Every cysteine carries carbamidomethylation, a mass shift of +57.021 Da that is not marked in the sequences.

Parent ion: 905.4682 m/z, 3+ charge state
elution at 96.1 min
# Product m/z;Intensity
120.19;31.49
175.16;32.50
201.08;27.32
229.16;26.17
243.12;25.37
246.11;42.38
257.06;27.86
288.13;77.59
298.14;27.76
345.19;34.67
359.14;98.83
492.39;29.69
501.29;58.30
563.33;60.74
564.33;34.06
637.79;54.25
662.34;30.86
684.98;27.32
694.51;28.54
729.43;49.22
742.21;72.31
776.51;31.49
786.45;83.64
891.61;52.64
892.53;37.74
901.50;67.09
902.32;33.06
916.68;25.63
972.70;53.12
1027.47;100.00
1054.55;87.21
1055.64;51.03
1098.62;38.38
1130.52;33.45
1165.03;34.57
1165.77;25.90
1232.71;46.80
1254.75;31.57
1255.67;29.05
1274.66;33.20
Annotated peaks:
y1 +R: 175.16
y3 +GL: 345.19
y4 +F: 492.39
y5 +A: 563.33
y7 +NV: 776.51
y8 +D: 891.61
y9 +Y: 1054.55
y11 +SI: 1254.75
y13++ +PM: 742.21
y20++: 1165.03
b11: 1232.71
b3 or y2: 288.13
b6 or y6: 662.34
b18++ or y18++: 1027.47
Imm-F: 120.19
y8 13C: 892.53
y9 13C: 1055.64
y11 13C: 1255.67
Likeliest peptide: VGMVFQKPTPFPMSIYDNVAFGLR
ID confidence: 98%
PTMs: none
Calculated monoisotopic mass: 2713.3760 Da
Explained intensity: 49%
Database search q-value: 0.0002
Protein's organism: Methylorubrum extorquens
Order taken from the database: V1-V4, F5-F11, P12-M13, S14-I15, N18-V19, G22-L23

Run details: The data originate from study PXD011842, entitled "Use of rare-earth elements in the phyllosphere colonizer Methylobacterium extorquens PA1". Taxonomy: Methylorubrum extorquens PA1. Sample conditions: strain: PA1; material: bacterial cells. Protease used: trypsin. Mass spectrometer Orbitrap Fusion, fragmentation HCD. Fragment masses are of low resolution, good to about 0.5 m/z.